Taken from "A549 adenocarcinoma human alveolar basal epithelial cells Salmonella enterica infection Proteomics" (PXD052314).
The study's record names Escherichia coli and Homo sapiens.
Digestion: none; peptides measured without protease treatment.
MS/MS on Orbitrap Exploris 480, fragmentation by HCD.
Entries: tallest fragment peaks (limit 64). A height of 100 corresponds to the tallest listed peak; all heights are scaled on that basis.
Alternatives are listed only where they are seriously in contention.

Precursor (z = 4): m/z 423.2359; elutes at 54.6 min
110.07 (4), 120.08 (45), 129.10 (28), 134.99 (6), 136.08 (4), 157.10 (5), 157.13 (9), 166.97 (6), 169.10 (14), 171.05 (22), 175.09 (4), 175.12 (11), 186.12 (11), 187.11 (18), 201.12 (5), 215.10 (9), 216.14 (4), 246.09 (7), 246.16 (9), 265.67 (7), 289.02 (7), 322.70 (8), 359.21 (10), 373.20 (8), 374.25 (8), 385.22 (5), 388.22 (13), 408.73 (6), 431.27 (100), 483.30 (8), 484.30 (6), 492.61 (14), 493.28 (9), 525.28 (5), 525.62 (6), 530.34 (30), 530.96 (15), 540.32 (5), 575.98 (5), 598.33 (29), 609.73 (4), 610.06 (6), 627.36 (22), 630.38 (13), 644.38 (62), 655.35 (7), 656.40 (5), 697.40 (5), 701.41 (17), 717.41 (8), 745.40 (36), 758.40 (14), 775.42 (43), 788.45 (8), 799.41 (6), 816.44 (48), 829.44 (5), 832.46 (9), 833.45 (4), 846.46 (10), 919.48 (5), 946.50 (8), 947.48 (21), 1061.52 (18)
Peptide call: VDLRVNFAMNVGKAR, 0.99
Modified residues: none | Molecular formula: C73H124N24O20S | Monoisotopic mass: 1688.9144 Da | Intensity explained: 55% | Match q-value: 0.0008 | Protein: Pyruvate kinase PKM (PKM, P14618) | Protein positions: 486-500 | Neutral mass: 1688.914 Da | Residues whose order the peaks leave open: L3-N6
Annotation: {"175.12": "y(1)+", "246.16": "y(2)+", "374.25": "y(3)+", "431.27": "y(4)+", "216.14": "y(4)++", "530.34": "y(5)+", "265.67": "y(5)++", "644.38": "y(6)+", "322.70": "y(6)++", "775.42": "y(7)+", "388.22": "y(7)++", "846.46": "y(8)+", "492.61": "y(13)+++", "530.96": "y(14)+++", "215.10": "b(2)+", "697.40": "b(6)+", "627.36": "y(6)-NH3+", "829.44": "y(8)-NH3+", "187.11": "a(2)+", "129.10": "internal VG-CO", "157.10": "internal VG", "186.12": "internal GK", "246.09": "internal MN", "385.22": "internal DLR", "483.30": "internal LRVN", "120.08": "imm. F"}